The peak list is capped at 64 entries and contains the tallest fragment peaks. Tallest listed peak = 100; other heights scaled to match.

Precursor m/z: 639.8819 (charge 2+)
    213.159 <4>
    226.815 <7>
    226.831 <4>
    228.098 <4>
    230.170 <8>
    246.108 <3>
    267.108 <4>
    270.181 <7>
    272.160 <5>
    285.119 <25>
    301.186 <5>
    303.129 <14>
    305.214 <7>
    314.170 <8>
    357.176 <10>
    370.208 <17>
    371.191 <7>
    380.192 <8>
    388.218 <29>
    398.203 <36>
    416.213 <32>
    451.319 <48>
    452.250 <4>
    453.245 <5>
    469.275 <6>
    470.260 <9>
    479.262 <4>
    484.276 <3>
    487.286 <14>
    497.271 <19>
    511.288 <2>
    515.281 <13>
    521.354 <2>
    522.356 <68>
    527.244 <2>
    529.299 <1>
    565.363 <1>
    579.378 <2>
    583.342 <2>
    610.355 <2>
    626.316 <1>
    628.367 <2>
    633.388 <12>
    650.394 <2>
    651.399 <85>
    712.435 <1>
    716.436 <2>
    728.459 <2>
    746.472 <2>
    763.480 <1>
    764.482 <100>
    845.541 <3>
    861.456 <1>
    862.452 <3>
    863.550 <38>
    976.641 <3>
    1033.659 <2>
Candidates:
- SGTGLVIEAK[TMTpro] [likely, 70%]
- SGTGIVIEAK[TMTpro] [unlikely, 25%]
These differ only by I and L, which have the same mass.
Observed mass: 1277.749 Da
Assigned peaks (top candidate):
ion	m/z
y1	451.319
y2	522.356
y3	651.399
y4	764.482
y5	863.550
y6	976.641
y7	1033.659
b3	246.108
b4	303.129
b5	416.213
b6	515.281
b7	628.367
y3-H2O	633.388
y4-H2O	746.472
y5-H2O	845.541
b3-H2O	228.098
b4-H2O	285.119
b5-H2O	398.203
b6-H2O	497.271
b7-H2O	610.355
a5	388.218
a6	487.286
internal LV	213.159
internal GLV	270.181
internal TGL	272.160
internal IEA	314.170
intact tag	305.214

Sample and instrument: Digestion was done with trypsin. The instrument in this experiment was Orbitrap Fusion Lumos.